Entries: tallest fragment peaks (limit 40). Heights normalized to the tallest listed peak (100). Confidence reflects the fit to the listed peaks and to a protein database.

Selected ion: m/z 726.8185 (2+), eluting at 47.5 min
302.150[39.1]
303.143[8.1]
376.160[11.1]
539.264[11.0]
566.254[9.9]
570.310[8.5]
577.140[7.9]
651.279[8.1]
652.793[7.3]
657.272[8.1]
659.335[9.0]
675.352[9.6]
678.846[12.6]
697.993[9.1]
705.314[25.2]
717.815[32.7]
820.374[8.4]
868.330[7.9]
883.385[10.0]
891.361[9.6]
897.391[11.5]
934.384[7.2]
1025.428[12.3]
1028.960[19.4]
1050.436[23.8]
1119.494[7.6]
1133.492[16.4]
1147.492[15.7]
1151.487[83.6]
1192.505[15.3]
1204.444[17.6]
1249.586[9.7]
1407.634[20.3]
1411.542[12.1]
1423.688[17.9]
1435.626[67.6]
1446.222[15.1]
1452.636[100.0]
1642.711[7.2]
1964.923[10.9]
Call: M[+15.9949]IDTTKNDDTPW
Confidence in the match: favoured, 80%
Competing matches: something else - outside chance, 20%
Observed mass: 1451.622 Da
Ions assigned:
302.150[39.1] y2
303.143[8.1] ?
376.160[11.1] b3
539.264[11.0] ?
566.254[9.9] ?
570.310[8.5] ?
577.140[7.9] ?
651.279[8.1] ?
652.793[7.3] ?
657.272[8.1] ?
659.335[9.0] ?
675.352[9.6] ?
678.846[12.6] ?
697.993[9.1] ?
705.314[25.2] ?
717.815[32.7] precursor-18^2
820.374[8.4] b7
868.330[7.9] ?
883.385[10.0] ?
891.361[9.6] ?
897.391[11.5] ?
934.384[7.2] ?
1025.428[12.3] ?
1028.960[19.4] ?
1050.436[23.8] b9
1119.494[7.6] ?
1133.492[16.4] b10-18
1147.492[15.7] ?
1151.487[83.6] b10
1192.505[15.3] y10
1204.444[17.6] ?
1249.586[9.7] ?
1407.634[20.3] ?
1411.542[12.1] ?
1423.688[17.9] ?
1435.626[67.6] ?
1446.222[15.1] ?
1452.636[100.0] precursor
1642.711[7.2] ?
1964.923[10.9] ?

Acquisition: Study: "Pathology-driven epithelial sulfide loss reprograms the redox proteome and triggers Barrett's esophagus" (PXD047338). The sample was sourced from Homo sapiens. Conditions of this sample: material: esophageal biopsy. The protein sample was treated with trypsin for digestion. Measurements were performed with timsTOF Pro 2 as the instrument.